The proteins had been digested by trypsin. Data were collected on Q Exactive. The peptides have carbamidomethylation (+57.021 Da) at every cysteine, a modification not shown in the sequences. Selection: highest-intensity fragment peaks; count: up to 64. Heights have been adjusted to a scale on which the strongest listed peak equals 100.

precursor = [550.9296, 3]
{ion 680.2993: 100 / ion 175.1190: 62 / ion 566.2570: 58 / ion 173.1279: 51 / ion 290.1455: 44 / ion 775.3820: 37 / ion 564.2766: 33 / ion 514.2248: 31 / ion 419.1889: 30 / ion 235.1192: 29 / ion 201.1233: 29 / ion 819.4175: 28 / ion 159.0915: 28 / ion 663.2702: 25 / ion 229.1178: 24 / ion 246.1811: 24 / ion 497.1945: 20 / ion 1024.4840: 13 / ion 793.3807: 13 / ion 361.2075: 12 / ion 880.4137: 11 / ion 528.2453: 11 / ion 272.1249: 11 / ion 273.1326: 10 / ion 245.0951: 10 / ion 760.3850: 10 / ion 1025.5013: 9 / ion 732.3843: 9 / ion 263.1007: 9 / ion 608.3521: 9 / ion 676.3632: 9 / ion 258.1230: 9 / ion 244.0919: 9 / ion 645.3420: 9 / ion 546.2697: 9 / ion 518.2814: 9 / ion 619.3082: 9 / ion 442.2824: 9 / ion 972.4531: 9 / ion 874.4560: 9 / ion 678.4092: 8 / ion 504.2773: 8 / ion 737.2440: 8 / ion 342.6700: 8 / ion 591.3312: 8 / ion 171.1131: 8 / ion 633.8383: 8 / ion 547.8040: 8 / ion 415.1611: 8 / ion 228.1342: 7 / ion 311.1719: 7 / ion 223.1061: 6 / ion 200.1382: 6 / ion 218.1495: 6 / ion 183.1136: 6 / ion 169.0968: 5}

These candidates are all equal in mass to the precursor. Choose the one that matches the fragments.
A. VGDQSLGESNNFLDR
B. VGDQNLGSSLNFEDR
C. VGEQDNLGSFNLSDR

(B)
Matching b and y ions: 3 for A, 9 for B and 2 for C.

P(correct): 0.99
Peak annotations: internal SL-CO at 173.13, y1 at 175.12, internal SL-H2O at 183.11, internal NL-CO at 200.14, internal SL at 201.12, internal NL at 228.13, internal DQ at 244.09, b3 at 272.12, y2 at 290.15, y3 at 419.19, b5-NH3 at 497.19, b5 at 514.22, y4 at 566.26, y5-NH3 at 663.27, y5 at 680.30, y6 at 793.38, y7 at 880.41
Probably co-isolated: LGLSLDETVR, 2+, precursor 551.81. Ions: b2 at 171.11, y4 at 504.28, y5 at 619.31, y6 at 732.38, y7 at 819.42